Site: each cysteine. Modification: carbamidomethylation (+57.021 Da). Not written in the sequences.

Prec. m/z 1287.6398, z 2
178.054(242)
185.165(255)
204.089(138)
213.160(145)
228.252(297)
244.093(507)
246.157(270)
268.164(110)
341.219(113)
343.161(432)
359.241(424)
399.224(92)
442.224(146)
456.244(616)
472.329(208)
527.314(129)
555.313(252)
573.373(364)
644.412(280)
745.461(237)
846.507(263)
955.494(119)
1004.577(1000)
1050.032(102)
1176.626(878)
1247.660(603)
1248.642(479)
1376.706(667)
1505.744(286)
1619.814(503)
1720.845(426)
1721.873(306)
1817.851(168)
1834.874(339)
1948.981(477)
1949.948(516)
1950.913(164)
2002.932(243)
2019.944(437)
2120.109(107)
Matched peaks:
y2 +AR: 246.157
y3 +L: 359.241
y4 +I: 472.329
y5 +T: 573.373
y6 +A: 644.412
y7 +T: 745.461
y8 +T: 846.507
y10 +GT: 1004.577
y12 +GD: 1176.626
y13 +A: 1247.660
y14 +E: 1376.706
y15 +E: 1505.744
y16 +N: 1619.814
y17 +T: 1720.845
y18 +N: 1834.874
y20 +AN: 2019.944
b2 +LV: 213.160
b3 +Q: 341.219
b4 +D: 456.244
b5 +V: 555.313
b9: 955.494
y18-NH3: 1817.851
y20-NH3: 2002.932
a2: 185.165
int. QD: 244.093
int. VQD: 343.161
First choice: LVQDVANNTNEEAGDGTTTATILAR
Confidence in the match: 99%
Not ruled out: none close
Modified residues: none; Formula: C105H176N32O43; Theoretical neutral mass: 2573.2569 Da; Backbone bonds with an ion: 19 of 24; Stretches of unproven order: L1-V2, A6-N7, G14-D15, G16-T17, A24-R25

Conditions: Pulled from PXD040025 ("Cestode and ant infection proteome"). In terms of species, the sample is from Temnothorax nylanderi. The protease here was trypsin. The mass spectrometer used was Q Exactive HF, with HCD as the fragmentation method.